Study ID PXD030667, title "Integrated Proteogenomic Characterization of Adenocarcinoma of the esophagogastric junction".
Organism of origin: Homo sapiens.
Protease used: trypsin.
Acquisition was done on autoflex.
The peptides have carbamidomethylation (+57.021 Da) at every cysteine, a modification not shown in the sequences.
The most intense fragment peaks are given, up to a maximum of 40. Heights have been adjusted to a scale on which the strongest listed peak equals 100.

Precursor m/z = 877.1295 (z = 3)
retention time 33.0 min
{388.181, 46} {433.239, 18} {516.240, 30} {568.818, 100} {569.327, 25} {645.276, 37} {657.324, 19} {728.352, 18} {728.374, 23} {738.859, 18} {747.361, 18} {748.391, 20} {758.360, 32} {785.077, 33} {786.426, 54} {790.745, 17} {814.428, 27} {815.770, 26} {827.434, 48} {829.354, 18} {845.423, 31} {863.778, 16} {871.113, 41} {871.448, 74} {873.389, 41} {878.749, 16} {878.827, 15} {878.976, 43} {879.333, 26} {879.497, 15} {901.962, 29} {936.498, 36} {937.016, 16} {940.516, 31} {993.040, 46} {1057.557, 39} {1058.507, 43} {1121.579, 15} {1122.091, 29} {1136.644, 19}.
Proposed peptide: STAQQELDGKPAS[-18.0106]PTPVIVASHTANK, probability 0.25 or STAQQELDGKPASPT[-18.0106]PVIVASHTANK, probability 0.10
Observed mass: 2628.367 Da
Ion assignments for the first candidate: b4 (388.181), y4 (433.239), b5 (516.240), y11++ (568.818), b6 (645.276), y6 (657.324), y7 (728.374), b15++ (747.361), b7 (758.360), y16++ (786.426), y23+++ (790.745), y24+++ (814.428), y8 (827.434), b17++ (845.423), precursor-H2O+++ (871.113), precursor-NH3+++ (871.448), b8 (873.389), y18++ (878.976), b18++ (901.962), y19++ (936.498), y9 (940.516), y20++ (993.040), y21++ (1057.557), b10 (1058.507), y22++ (1121.579), y11 (1136.644)